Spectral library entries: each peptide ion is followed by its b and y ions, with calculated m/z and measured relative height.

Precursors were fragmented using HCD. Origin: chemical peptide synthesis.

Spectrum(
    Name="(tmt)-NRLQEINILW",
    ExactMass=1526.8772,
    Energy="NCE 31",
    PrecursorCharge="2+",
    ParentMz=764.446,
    m_z=[205.0972,318.1812,435.7534,492.2954,500.3142,549.3169,605.8589,662.4009,741.4569,870.4995,983.5836,1097.6265,1210.7106,1323.7946],
    I=[100,110,60,60,10,1000,830,640,20,50,50,220,160,80],
    ann=["y1","y2","b5++","b6++","b2","b7++","b8++","b9++","b4","b5","b6","b7","b8","b9"]
)

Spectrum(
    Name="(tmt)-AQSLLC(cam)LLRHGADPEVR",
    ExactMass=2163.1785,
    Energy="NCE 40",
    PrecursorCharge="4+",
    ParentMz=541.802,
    m_z=[175.1190,250.6450,274.1874,301.2073,403.2299,429.2659,440.7172,500.2827,516.2979,517.2993,518.7678,575.3098,615.3097,629.3820,631.8518,642.8866,711.8672,742.4661,768.4092,775.4454,832.9588,880.4272,902.4967,1015.5807,1036.5283],
    I=[270,30,470,130,30,320,20,1000,790,160,20,60,20,410,90,40,130,110,80,10,30,60,30,10,180],
    ann=["y1","y4++","y2","b1","y3","b2","y8++","y4","b3","b12+++","y9++","y10++","y5","b4","y11++","b9++","y12++","b5","y13++","b12++","b13++","y8","b6","b7","y9"]
)

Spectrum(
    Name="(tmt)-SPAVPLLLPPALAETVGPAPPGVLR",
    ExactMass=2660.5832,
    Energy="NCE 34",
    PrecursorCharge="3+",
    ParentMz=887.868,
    m_z=[175.1190,288.2030,317.2022,319.7029,485.2921,541.3456,584.3605,638.3984,772.9434,794.4974,806.4883,821.4698,863.5098,907.5814,962.5782,1020.6655,1063.6259,1192.6685,1263.7056,1285.8081,1376.7897,1447.8268,1544.8795,1641.9323],
    I=[30,30,30,30,50,20,550,250,20,280,570,630,660,420,140,1000,90,70,70,10,20,10,50,90],
    ann=["y1","y2","b1","y6++","b3","y5","b4","y6","y16++","b6","y8","y17++","y9","b7","y10","b8","y11","y12","y13","b11","y14","y15","y16","y17"]
)

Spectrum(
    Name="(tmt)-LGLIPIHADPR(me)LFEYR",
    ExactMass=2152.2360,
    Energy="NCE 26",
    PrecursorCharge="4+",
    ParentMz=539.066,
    m_z=[338.1823,439.8948,487.3234,497.7771,509.9404,513.3598,522.8420,580.3555,590.8091,626.4438,659.3386,715.8806,764.4070,836.5807],
    I=[20,10,30,1000,20,60,10,650,10,90,40,10,50,30],
    ann=["y2","y10+++","b7++","y7++","y12+++","b3","b8++","b9++","y9++","b4","y10++","y11++","y12++","b6"]
)

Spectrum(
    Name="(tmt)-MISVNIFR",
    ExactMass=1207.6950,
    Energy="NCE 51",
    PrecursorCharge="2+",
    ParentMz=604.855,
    m_z=[175.1190,275.1608,322.1874,361.2107,435.2714,474.2948,561.3268,648.3828,660.3952,735.4148,774.4381,848.4988],
    I=[770,50,140,880,70,570,1000,20,260,40,190,30],
    ann=["y1","y4++","y2","b1","y3","b2","b3","y5","b4","y6","b5","y7"]
)

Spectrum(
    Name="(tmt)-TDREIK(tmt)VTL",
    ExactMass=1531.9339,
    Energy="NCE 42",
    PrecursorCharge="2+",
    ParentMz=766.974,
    m_z=[331.2179,446.2448,544.3555,601.3689,601.8690,602.3459,650.9031,689.4759,701.4269,731.3885,802.5599,844.4726,931.6025,1087.7036],
    I=[340,880,1000,720,510,330,290,320,540,260,200,330,380,160],
    ann=["b1","b2","y7++","b6++","y8++","b3","b7++","y4","b8++","b4","y5","b5","y6","y7"]
)

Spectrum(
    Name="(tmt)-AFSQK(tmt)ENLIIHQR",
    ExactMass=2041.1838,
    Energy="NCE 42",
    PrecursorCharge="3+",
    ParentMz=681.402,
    m_z=[175.1190,301.2073,303.1775,440.2365,448.2757,510.8158,535.3077,553.3205,575.3370,632.3585,663.3663,666.4045,688.9006,745.4426,779.4886,797.9650,801.9846,893.5316,934.5433,1022.5742],
    I=[1000,590,210,340,220,120,170,290,200,970,160,240,680,340,100,100,90,220,130,110],
    ann=["y1","b1","y2","y3","b2","b5++","b3","y4","b6++","b7++","b4","y5","b8++","b9++","y6","y11++","b10++","y7","b12++","y8"]
)

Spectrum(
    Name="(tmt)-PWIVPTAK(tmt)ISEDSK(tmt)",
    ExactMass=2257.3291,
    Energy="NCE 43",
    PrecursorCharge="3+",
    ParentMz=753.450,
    m_z=[327.2230,376.2757,454.2503,463.3078,513.3023,578.3347,626.3864,632.8793,668.3978,676.4288,707.3773,718.9217,725.4548,767.4481,794.4093,816.9822,898.5215,907.4934,966.5640,1264.7513,1533.8888],
    I=[60,290,20,730,1000,140,780,40,30,80,70,20,360,170,240,40,20,110,20,20,50],
    ann=["b1","y1","y6++","y2","b2","y3","b3","y7++","y8++","b8++","y4","y9++","b4","y10++","y5","y11++","b12++","y6","y13++","y7","y10"]
)

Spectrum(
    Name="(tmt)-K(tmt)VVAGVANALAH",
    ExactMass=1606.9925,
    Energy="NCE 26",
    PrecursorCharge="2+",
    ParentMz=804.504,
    m_z=[156.0768,227.1139,340.1979,411.2350,506.8496,525.2780,542.3682,587.4281,596.3151,599.3896,634.9082,686.4965,691.4502,726.9688,752.4050,785.5649,823.4421,856.6021,913.6235,922.5105,1012.6919,1021.5789,1083.7290,1197.7720,1268.8091,1381.8932,1452.9303],
    I=[440,270,80,40,20,40,30,30,40,110,520,20,580,1000,20,40,20,40,20,10,50,10,40,40,70,160,210],
    ann=["y1","y2","y3","y4","b6++","y5","b7++","b1","y6","b8++","b9++","b2","b10++","b11++","y8","b3","y9","b4","b5","y10","b6","y11","b7","b8","b9","b10","b11"]
)

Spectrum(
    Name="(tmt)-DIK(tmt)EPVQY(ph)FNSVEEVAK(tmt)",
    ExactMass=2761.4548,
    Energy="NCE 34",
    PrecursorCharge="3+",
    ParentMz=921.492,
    m_z=[345.1971,376.2757,408.2732,447.3128,458.2812,472.7945,521.3209,546.3813,570.8551,634.8843,675.4238,756.3992,804.4664,815.5391,829.9334,886.9549,903.5349,930.4709,944.5817,990.5669,1044.5264,1104.6099,1109.0477,1140.7029,1251.6782],
    I=[410,1000,150,800,150,720,260,490,690,1000,330,530,830,110,230,530,390,140,240,240,80,140,140,110,90],
    ann=["b1","y1","b3++","y2","b2","b4++","b5++","y3","b6++","b7++","y4","b8++","y5","b3","b9++","b10++","y6","b11++","b4","y7","b13++","y8","b14++","b6","y9"]
)

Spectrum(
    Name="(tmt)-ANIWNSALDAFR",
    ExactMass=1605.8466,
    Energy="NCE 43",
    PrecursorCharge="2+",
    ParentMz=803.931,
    m_z=[175.1190,301.2073,322.1874,393.2245,415.2502,508.2514,528.3343,540.2671,621.3355,692.3726,714.4136,779.4046,828.4565,893.4476,915.4886,986.5257,1079.5269,1099.6097,1192.6110,1214.6367,1306.6538],
    I=[510,350,70,1000,720,70,450,10,30,40,170,70,100,80,70,60,100,20,30,40,50],
    ann=["y1","b1","y2","y3","b2","y4","b3","y9++","y5","y6","b4","y7","b5","y8","b6","b7","y9","b8","y10","b9","y11"]
)

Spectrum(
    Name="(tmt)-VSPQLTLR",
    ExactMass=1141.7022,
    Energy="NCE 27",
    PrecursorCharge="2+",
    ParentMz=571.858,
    m_z=[175.1190,288.2030,329.2386,389.2507,416.2707,502.3347,641.3820,727.4461,754.4661,814.4781,855.5137,968.5978],
    I=[1000,60,860,70,510,60,390,350,290,650,290,310],
    ann=["y1","y2","b1","y3","b2","y4","b4","y6","b5","y7","b6","b7"]
)

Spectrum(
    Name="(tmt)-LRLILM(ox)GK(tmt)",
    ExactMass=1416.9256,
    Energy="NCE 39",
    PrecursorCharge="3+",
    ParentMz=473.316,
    m_z=[250.1813,290.6700,306.7234,343.2543,347.2120,363.2654,376.2757,419.8074,433.2972,493.3251,499.3554,580.3326,693.4167,725.5235,838.6076],
    I=[590,80,200,90,40,240,190,240,1000,20,160,110,40,40,40],
    ann=["b2++","y3++","b3++","b1","y4++","b4++","y1","b5++","y2","b6++","b2","y3","y4","b4","b5"]
)

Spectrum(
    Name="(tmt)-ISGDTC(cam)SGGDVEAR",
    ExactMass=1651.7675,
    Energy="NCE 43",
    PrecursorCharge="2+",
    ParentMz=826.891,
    m_z=[175.1190,246.1561,343.2543,375.1987,430.2863,474.2671,487.3078,602.3347,703.3824,790.3690,863.4130,950.3996,1051.4473,1179.5149,1223.4957,1310.5277],
    I=[620,1000,270,80,120,740,90,490,120,60,110,70,320,300,50,130],
    ann=["y1","y2","b1","y3","b2","y4","b3","b4","b5","y8","b6","y9","y10","b10","y12","y13"]
)